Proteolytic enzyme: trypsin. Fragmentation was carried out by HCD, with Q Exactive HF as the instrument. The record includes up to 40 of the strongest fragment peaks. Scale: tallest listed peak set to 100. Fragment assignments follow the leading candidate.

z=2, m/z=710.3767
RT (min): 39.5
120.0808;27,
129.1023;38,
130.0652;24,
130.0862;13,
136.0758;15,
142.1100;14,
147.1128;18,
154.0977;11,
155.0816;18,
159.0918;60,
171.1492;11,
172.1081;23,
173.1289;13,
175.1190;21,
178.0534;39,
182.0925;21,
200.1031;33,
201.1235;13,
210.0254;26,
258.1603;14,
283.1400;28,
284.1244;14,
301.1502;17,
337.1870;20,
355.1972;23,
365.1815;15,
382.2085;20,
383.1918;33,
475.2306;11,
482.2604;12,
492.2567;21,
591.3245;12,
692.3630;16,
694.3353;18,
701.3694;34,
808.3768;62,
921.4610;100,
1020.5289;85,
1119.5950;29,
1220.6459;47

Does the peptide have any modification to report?
Negative.

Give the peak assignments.
y1+: 175.1190
y4+: 492.2567
y5+: 591.3245
y6+: 694.3353
y7+: 808.3768
y8+: 921.4610
y9+: 1020.5289
y10+: 1119.5950
y11+: 1220.6459
b2+: 200.1031
b3+: 301.1502
y4-NH3+: 475.2306
b2-H2O+: 182.0925
b3-H2O+: 283.1400
b3-NH3+: 284.1244
b4-H2O+: 382.2085
b4-NH3+: 383.1918
b5-NH3+: 482.2604
a2+: 172.1081
precursor-H2O++: 701.3694
int. GP: 155.0816
int. TV-CO: 173.1289
int. TV: 201.1235
Imm-Y: 136.0758

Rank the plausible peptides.
QATVVLNCVGPYR, probability 0.99

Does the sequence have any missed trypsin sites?
Missed sites: 0.